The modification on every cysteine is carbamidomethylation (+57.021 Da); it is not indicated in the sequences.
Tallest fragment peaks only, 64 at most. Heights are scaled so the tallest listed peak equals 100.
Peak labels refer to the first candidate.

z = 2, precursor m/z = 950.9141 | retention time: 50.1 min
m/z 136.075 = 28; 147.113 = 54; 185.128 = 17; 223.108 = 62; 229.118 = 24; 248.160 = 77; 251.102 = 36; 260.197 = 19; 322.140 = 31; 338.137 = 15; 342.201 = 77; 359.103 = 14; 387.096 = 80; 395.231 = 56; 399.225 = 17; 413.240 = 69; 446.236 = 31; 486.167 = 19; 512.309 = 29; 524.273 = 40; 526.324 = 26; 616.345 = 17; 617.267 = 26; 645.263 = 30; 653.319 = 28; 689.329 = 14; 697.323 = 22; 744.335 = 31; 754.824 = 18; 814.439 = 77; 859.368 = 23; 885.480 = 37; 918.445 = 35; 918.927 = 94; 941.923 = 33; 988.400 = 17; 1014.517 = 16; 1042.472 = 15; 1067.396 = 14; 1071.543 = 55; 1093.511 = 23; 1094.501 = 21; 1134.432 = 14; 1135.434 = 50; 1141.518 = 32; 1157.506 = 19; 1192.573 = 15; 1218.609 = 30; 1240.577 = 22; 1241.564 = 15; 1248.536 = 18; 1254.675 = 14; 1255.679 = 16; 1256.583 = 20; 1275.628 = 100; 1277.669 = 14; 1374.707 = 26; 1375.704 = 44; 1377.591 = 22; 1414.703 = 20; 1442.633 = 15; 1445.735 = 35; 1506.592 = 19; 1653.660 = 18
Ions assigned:
y2	248.160
a2	223.108
y3	395.231
y1	147.113
b10	1135.434
y4	524.273
b2	251.102
parent-H2O²⁺	941.923
b7	744.335
b3	322.140
b6	645.263
y5	653.319
immonium Y	136.075
a6	617.267
y9-CH4SO	1093.511
b8	859.368
y11²⁺	697.323
y10	1256.583
b13	1506.592
y9	1157.506
b11	1248.536
b14	1653.660
y12²⁺	754.824
b9	988.400
y10-CH4SO	1192.573
y8	1042.472
Call: SYAADHVDEM(ox)IEEFTK
P(correct): 0.99
Alternative assignments: none found
Modified residues: oxidation on M10
Formula: C82H121N19O31S
Theoretical neutral mass: 1899.8197 Da
Precursor mass error: -3.2 ppm
Explained intensity: 40%
Cleavages seen: 14 of 15
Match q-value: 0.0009
Source protein: Putative iron-sulfur cluster-binding protein (HMP0721_2473, E6MKD7)
Protein positions: 61-76
Precursor neutral mass: 1899.814 Da
Order not shown by the fragments: S1-Y2

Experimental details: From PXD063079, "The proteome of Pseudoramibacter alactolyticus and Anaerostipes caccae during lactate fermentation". Organisms in this study: Anaerostipes caccae and Pseudoramibacter alactolyticus. enzyme=trypsin. Acquisition details: instrument Q Exactive, fragmentation HCD.